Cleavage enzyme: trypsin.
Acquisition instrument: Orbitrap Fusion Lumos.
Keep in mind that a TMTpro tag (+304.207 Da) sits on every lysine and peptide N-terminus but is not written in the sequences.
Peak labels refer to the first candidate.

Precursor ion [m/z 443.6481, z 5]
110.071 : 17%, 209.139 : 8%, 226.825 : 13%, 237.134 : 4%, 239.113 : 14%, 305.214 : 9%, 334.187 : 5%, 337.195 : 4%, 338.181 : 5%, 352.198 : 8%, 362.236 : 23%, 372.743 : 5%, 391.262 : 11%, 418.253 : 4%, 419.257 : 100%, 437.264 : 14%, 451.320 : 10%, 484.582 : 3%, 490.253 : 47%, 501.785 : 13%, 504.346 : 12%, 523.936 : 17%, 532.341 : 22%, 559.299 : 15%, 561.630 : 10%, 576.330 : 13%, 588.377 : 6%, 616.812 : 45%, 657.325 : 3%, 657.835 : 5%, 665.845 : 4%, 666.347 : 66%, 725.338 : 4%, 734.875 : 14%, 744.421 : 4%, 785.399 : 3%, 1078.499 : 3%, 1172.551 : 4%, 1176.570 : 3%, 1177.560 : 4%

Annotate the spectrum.
mz,ion
451.320,y1
588.377,y2
372.743,y3 2+
437.264,y4 2+
501.785,y5 2+
559.299,y6 2+
616.812,y7 2+
666.347,y8 2+
734.875,y9 2+
490.253,y9 3+
785.399,y10 2+
523.936,y10 3+
561.630,y11 3+
362.236,b1
419.257,b2
532.341,b3
657.835,y8-NH3 2+
391.262,a2
504.346,a3
209.139,int. HV-CO
237.134,int. HV
239.113,int. TH
334.187,int. LTH-H2O
338.181,int. THV
352.198,int. LTH
110.071,immonium H
305.214,whole tag

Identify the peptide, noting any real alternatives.
1) GGILTHVDDEERHK: 99%

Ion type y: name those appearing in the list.
y1, y2, y3, y4, y5, y6, y7, y8, y9, y10 and y11.

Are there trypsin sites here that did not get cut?
Missed cleavage count: 1; located after R12.

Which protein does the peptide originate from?
NADH-quinone oxidoreductase subunit I (nuoI, Q6MIR9), residues 158 to 171.

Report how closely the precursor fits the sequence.
-0.4 ppm, based on a calculated m/z of 443.6483.